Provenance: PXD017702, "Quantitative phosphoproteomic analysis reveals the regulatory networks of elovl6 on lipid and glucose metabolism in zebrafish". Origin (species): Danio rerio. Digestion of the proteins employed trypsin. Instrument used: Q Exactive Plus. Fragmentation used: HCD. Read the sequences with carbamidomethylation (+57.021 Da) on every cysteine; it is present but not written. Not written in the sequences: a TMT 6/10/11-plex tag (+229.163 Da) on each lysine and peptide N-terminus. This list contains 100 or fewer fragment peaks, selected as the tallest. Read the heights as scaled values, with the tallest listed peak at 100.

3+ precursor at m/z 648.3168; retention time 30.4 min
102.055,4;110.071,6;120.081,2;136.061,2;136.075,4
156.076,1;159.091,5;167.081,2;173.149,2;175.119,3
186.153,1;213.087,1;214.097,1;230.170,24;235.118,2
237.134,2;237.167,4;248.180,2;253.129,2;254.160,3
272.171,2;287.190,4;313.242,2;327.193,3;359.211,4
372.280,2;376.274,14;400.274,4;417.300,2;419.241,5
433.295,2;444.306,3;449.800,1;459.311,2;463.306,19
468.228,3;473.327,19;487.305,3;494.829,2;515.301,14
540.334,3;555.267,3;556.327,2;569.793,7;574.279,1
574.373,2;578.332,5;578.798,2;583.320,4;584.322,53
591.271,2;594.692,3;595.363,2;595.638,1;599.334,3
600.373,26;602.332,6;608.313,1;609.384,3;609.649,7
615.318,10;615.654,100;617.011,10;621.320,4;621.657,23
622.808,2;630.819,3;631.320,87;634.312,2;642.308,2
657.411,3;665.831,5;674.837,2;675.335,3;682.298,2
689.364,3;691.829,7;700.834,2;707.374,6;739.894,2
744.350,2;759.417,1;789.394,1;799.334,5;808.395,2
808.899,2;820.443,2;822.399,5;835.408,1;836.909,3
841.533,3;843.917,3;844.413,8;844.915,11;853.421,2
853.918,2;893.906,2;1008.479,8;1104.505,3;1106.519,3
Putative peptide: GLDS(ph)PRWDEDSK
Confidence in the match: very high, 99%
Elemental formula: C75[13C]8H130N19[15N]2O30P; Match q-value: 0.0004; Source protein: Membrane-associated guanylate kinase, WW and PDZ domain-containing protein 3 (magi3a, A0A0R4IGT8); Organism: Danio rerio
Peak identities: 376.274 y(1) | 463.306 y(2) | 578.332 y(3) | 707.374 y(4) | 822.399 y(5) | 1008.479 y(6) | 631.320 y(8)++ | 287.190 b(1) | 400.274 b(2) | 515.301 b(3) | 682.298 b(4) | 468.228 b(6)++ | 689.364 y(4)-H2O | 574.279 y(7)-NH3++ | 622.808 y(8)-NH3++ | 665.831 y(9)-H3PO4++ | 584.322 b(4)-H3PO4 | 419.241 b(6)-H3PO4++ | 1104.505 b(7)-NH3 | 569.793 b(8)-H3PO4++ | 634.312 b(9)-H3PO4++ | 691.829 b(10)-H3PO4++ | 372.280 a(2) | 487.305 a(3) | 615.654 parent-H3PO4+++ | 642.308 parent-H2O+++ | 254.160 internal PR | 555.267 internal PRWD | 799.334 internal PRWDED | 102.055 imm. E | 159.091 imm. W | 230.170 tag ion